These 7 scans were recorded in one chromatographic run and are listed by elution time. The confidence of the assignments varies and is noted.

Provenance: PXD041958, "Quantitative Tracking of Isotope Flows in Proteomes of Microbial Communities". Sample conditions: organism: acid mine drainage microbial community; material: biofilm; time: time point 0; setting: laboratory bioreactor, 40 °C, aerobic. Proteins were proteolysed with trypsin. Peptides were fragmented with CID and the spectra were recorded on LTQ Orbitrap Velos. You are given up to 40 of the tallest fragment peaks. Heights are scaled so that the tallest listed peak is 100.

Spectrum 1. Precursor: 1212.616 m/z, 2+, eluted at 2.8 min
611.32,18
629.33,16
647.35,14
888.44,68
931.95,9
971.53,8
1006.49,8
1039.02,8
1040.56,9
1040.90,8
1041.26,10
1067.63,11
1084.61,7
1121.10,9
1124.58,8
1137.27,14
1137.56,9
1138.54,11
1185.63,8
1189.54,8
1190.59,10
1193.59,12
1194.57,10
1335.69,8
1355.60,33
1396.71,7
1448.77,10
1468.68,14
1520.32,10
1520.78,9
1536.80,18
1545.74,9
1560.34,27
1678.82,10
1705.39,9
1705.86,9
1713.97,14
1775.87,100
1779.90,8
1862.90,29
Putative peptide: LTMTLSPPLLSMMTDELLMER with an M+2 precursor 0.90
Ion assignments: 1006.49 = y8, 1355.60 = y11 +SMM, 1468.68 = y12 +L, 1678.82 = y14 +PL, 1775.87 = y15 +P, 888.44 = y15^2+, 1862.90 = y16 +S, 931.95 = y16^2+, 1039.02 = y18^2+ +TL, 647.35 = b6, 1067.63 = b10, 629.33 = b6-H2O

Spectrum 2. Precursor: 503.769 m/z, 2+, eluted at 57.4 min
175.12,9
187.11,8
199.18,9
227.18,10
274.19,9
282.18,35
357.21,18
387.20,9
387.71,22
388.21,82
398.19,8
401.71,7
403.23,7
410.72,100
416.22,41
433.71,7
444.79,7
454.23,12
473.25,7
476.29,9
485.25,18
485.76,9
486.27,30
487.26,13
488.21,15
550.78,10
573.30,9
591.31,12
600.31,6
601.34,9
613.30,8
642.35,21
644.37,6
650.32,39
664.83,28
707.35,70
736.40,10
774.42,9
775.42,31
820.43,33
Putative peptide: VSLGFSPGSR 0.99
Cleavage: one end was not made by the enzyme
Ion assignments: 175.12 = y1 +R, 416.22 = y4 +PGS, 650.32 = y6 +FS, 707.35 = y7 +G, 820.43 = y8 +L, 410.72 = y8^2+, 454.23 = y9^2+ +S, 187.11 = b2 +VS, 357.21 = b4 +LG, 591.31 = b6 +FS, 485.25 = y5-H2O, 401.71 = y8-H2O^2+, 282.18 = b3-H2O, 486.27 = b5-H2O, 573.30 = b6-H2O

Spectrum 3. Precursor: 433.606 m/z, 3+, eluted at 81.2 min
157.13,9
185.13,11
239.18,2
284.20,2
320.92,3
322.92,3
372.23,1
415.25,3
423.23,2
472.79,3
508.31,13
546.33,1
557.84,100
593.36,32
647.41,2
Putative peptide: LAVASIINELKK 0.90
Cleavage: one end was not made by the enzyme
Ion assignments: 472.79 = y8^2+, 508.31 = y9^2+ +A, 557.84 = y10^2+ +V, 372.23 = y10^3+, 593.36 = y11^2+ +A, 185.13 = b2 +LA, 284.20 = b3 +V, 157.13 = a2

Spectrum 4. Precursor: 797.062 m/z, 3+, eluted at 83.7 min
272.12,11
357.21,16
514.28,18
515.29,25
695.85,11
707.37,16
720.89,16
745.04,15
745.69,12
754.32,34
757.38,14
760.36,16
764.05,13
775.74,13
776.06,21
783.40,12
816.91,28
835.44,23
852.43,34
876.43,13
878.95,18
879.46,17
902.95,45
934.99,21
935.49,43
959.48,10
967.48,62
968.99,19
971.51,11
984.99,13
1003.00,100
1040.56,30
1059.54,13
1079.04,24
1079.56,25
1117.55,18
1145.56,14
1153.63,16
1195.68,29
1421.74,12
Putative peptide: VGDIAETAIQ(+0.98)TFN(+0.98)GNKVHLGM(+15.99)R 0.45 / VGDIAETAIQ(+0.98)TFNGN(+0.98)KVHLGM(+15.99)R 0.40 / something unlisted 0.15
Ion assignments for the first candidate: 514.28 = y9^2+, 695.85 = y12^2+ +TFN(+0.98), 760.36 = y13^2+ +Q(+0.98), 816.91 = y14^2+ +I, 852.43 = y15^2+ +A, 902.95 = y16^2+ +T, 967.48 = y17^2+ +E, 1003.00 = y18^2+ +A, 1059.54 = y19^2+ +I, 745.04 = y20^3+ +D, 1145.56 = y21^2+ +G, 764.05 = y21^3+, 272.12 = b3 +VGD, 757.38 = b8, 775.74 = prec-CH4SO^3+

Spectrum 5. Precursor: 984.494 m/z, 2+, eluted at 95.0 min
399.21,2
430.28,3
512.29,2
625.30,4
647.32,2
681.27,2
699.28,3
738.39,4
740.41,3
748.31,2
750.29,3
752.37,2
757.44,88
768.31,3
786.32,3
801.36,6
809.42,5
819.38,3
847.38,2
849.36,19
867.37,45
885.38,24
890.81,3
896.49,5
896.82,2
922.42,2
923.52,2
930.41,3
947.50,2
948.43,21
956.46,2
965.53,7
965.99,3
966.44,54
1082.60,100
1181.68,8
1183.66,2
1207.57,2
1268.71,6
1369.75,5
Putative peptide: TMFSMTSVVPEPMVAIAR with an M+1 precursor 0.90
Ion assignments: 430.28 = y4, 757.44 = y7 +PMV, 1082.60 = y10 +VPE, 1181.68 = y11 +V, 1268.71 = y12 +S, 1369.75 = y13 +T, 699.28 = b6, 786.32 = b7 +S, 885.38 = b8 +V, 740.41 = y7-NH3, 965.53 = y9-H2O, 681.27 = b6-H2O, 768.31 = b7-H2O, 867.37 = b8-H2O, 966.44 = b9-H2O, 399.21 = internal PMVA, 512.29 = internal PMVAI, 625.30 = internal PEPMVA

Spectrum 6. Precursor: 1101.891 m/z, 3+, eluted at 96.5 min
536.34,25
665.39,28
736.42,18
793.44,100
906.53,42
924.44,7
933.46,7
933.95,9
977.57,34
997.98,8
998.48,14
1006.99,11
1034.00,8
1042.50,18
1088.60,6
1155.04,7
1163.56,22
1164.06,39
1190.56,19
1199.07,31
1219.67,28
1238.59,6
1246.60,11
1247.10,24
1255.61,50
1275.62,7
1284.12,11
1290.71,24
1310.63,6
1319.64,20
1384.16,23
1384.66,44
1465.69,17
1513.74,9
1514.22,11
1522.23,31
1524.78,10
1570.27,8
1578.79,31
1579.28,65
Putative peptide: LINLASAEGHPAQVMDMSFANQALGAEYIIK with an M+1 precursor 0.90
Ion assignments: 536.34 = y4, 665.39 = y5 +E, 736.42 = y6 +A, 793.44 = y7 +G, 906.53 = y8 +L, 977.57 = y9 +A, 1219.67 = y11 +NQ, 1290.71 = y12 +A, 1310.63 = y24^2+, 1006.99 = b19^2+, 1042.50 = b20^2+ +A, 1163.56 = b22^2+ +NQ, 1199.07 = b23^2+ +A, 1255.61 = b24^2+ +L, 1284.12 = b25^2+ +G, 1319.64 = b26^2+ +A, 1384.16 = b27^2+ +E, 1465.69 = b28^2+ +Y, 1522.23 = b29^2+ +I, 1578.79 = b30^2+ +I, 1088.60 = y10-NH3, 924.44 = b18-H2O^2+, 997.98 = b19-H2O^2+, 1155.04 = b22-NH3^2+, 1190.56 = b23-NH3^2+, 1246.60 = b24-H2O^2+, 1247.10 = b24-NH3^2+, 1570.27 = b30-NH3^2+, 998.48 = b19-H2O^2+ iso1, 1164.06 = b22^2+ iso1, 1384.66 = b27^2+ iso1, 1579.28 = b30^2+ iso1

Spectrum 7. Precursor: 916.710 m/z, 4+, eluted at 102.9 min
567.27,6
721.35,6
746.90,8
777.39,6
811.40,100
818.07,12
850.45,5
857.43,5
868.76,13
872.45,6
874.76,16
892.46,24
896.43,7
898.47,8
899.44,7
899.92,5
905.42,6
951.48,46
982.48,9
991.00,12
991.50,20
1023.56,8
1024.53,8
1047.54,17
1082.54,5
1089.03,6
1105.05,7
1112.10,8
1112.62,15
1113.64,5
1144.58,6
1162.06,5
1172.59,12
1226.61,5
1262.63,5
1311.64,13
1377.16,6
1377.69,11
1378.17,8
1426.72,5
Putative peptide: MAGIGGQGVVTASHILSNGMVIN(+0.98)GGESTLVPFFGSEK with an M+1 precursor 0.80 / MAGIGGQGVVTASHILSN(+0.98)GMVINGGESTLVPFFGSEK with an M+1 precursor 0.10
Ion assignments for the first candidate: 567.27 = y5, 811.40 = y7 +PF, 1023.56 = y9 +LV, 746.90 = b16^2+, 991.00 = b21^2+, 1047.54 = b22^2+ +I, 1105.05 = b23^2+ +N(+0.98), 1162.06 = b25^2+ +GG, 1226.61 = b26^2+ +E, 1377.16 = b29^2+ +STL, 1426.72 = b30^2+ +V, 892.46 = y8-H2O, 1024.53 = b12-H2O, 982.48 = b21-NH3^2+, 1311.64 = b28-H2O^2+, 991.50 = b21^2+ iso1